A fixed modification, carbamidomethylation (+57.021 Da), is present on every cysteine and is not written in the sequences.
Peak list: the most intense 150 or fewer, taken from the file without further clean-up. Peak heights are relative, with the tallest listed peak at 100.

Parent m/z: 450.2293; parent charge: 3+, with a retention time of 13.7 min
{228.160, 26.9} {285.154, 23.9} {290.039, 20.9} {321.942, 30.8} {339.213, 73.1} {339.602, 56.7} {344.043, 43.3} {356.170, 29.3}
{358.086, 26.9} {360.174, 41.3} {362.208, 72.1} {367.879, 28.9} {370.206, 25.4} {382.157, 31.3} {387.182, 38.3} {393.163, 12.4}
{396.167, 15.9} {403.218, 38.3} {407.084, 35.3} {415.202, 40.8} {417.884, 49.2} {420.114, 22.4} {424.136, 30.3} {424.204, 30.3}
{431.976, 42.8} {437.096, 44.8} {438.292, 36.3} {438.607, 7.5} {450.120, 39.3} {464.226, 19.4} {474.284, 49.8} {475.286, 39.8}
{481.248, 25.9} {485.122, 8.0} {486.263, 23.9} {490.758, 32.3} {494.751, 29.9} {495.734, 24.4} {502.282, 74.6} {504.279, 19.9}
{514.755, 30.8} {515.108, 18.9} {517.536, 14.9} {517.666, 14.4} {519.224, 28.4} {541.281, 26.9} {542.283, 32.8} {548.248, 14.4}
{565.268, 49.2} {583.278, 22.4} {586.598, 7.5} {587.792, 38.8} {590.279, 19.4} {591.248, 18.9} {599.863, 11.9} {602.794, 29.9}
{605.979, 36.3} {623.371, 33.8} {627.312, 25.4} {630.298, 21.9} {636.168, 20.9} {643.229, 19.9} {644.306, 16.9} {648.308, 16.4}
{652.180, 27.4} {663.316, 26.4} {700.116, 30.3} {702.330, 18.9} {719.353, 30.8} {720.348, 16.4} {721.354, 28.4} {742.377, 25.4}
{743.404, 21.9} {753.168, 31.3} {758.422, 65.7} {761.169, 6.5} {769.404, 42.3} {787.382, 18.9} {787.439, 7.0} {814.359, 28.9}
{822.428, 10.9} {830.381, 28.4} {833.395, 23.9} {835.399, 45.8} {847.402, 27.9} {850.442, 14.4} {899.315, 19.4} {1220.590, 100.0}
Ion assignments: 362.21 = y4, 719.35 = y7 +GYH, 360.17 = y7²⁺, 847.40 = y8 +Q, 424.20 = y8²⁺, 403.22 = b3 +RVM[Oxidation], 502.28 = b4 +V, 850.44 = b7 +QGY, 481.25 = y5-H2O, 644.31 = y6-H2O, 702.33 = y7-NH3, 830.38 = y8-NH3, 415.20 = y8-H2O²⁺, 587.79 = y11-H2O²⁺, 339.21 = b3-CH4SO, 833.40 = b7-NH3, 474.28 = a4, 822.43 = a7
ID: RVM[Oxidation]VQGYHGTGK
Certainty: 0.85
Next best: something else, 0.15
Elemental formula: C57H93N19O17S
Monoisotopic mass: 1347.6718 Da
Order not shown by the fragments: R1-M3, G6-Y7, G9-K12

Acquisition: The origin of the sample is Caulobacter vibrioides NA1000. Recorded for this sample: strain: NA1000; material: whole cells. Proteins were subjected to digestion with trypsin. MS used: timsTOF Pro.